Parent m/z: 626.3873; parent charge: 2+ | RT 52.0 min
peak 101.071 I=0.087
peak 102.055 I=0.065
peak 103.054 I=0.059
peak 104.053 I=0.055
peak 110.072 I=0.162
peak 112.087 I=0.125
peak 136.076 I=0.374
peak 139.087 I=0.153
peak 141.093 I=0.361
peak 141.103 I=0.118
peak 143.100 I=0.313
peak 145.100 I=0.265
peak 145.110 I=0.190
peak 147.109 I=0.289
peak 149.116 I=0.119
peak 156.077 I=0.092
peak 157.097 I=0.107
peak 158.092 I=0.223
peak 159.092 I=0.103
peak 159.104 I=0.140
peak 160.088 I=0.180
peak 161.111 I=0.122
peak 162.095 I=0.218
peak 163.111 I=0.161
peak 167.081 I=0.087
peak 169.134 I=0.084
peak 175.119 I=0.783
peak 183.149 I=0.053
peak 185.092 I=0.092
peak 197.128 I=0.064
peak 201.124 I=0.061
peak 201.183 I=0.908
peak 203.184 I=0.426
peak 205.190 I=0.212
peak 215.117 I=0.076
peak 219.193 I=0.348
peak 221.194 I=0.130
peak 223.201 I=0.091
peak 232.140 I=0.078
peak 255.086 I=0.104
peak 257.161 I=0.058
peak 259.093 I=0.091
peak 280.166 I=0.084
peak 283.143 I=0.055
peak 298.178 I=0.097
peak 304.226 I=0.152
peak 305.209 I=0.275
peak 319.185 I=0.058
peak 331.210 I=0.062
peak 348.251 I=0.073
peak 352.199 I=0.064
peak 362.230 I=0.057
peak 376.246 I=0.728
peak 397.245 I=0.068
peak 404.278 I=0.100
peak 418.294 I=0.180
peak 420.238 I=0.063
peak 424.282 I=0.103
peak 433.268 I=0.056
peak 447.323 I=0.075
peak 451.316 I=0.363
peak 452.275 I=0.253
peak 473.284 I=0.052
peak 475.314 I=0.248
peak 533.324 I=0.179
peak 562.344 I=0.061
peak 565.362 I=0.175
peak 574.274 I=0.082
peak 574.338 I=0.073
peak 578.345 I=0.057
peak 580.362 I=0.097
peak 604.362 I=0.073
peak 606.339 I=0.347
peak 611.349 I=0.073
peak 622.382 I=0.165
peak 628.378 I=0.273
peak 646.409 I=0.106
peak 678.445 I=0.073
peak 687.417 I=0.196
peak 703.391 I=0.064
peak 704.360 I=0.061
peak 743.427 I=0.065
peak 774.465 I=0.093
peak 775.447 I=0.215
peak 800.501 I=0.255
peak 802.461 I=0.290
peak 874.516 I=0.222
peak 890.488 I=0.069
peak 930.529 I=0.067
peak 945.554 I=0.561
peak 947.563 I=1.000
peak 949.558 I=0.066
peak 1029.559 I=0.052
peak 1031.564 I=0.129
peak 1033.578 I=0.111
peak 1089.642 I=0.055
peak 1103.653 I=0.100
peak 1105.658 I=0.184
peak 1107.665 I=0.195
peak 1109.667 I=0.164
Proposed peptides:
* [+304.2054]-FLLTQAVR (prob. 65%)
Precursor neutral mass: 1250.760 Da
Labelled peaks:
y1: 175.12
y4: 473.28
y5: 574.34
y6: 687.42
y7: 800.50
b1: 452.28
b2: 565.36
b3: 678.45
y1-NH3: 158.09
y2-NH3: 257.16
a1: 424.28
immonium Q: 101.07
immonium R-NH3: 112.09

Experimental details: Organism(s): Homo sapiens. Recorded for this sample: material: uterosacral ligament connective tissue. Peptides were produced with trypsin as the protease. Acquisition instrument: Q Exactive.